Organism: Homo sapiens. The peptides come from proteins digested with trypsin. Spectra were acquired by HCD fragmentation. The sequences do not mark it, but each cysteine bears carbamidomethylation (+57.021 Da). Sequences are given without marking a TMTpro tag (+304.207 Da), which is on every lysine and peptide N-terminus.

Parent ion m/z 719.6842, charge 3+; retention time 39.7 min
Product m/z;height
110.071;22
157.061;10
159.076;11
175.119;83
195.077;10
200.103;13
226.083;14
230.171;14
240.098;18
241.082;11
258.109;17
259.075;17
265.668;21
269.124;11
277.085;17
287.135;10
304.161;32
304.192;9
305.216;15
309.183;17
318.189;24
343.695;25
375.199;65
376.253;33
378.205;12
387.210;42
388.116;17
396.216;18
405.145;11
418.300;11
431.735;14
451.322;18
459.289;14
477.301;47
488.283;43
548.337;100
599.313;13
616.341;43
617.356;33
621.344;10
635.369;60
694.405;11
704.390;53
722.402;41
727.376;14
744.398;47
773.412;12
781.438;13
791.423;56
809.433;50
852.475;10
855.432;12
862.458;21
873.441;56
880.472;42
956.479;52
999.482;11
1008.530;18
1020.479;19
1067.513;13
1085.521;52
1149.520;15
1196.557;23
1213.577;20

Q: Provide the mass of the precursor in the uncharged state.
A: Evaluating 3 × (m/z − 1.00728) gives 2156.031 Da.

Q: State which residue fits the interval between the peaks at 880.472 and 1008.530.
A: The gap is 128.058, which matches glutamine (Q), residue mass 128.059.

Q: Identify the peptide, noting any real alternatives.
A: ATASSSAQEM[Oxidation]EQQLAER
Estimated probability: 99%

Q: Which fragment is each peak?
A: 175.119 [y1], 304.161 [y2], 375.199 [y3], 488.283 [y4], 616.341 [y5], 744.398 [y6], 873.441 [y7], 1020.479 [y8], 1149.520 [y9], 376.253 [b1], 477.301 [b2], 548.337 [b3], 635.369 [b4], 722.402 [b5], 809.433 [b6], 880.472 [b7], 1008.530 [b8], 287.135 [y2-NH3], 599.313 [y5-NH3], 727.376 [y6-NH3], 855.432 [y7-H2O], 956.479 [y8-CH4SO], 1085.521 [y9-CH4SO], 1213.577 [y10-CH4SO], 459.289 [b2-H2O], 617.356 [b4-H2O], 704.390 [b5-H2O], 791.423 [b6-H2O], 862.458 [b7-H2O], 694.405 [a5], 781.438 [a6], 852.475 [a7], 159.076 [internal-AS], 200.103 [internal-AQ], 240.098 [internal-QE-H2O], 258.109 [internal-QE], 259.075 [internal-EM[Oxidation]-H2O], 277.085 [internal-EM[Oxidation]], 405.145 [internal-QEM[Oxidation]], 305.216 [tag ion]

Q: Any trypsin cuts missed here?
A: It has none.

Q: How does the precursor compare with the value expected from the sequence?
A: The deviation from the calculated m/z of 719.6853 is -1.5 ppm.

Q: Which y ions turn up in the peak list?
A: y1, y2, y3, y4, y5, y6, y7, y8 and y9.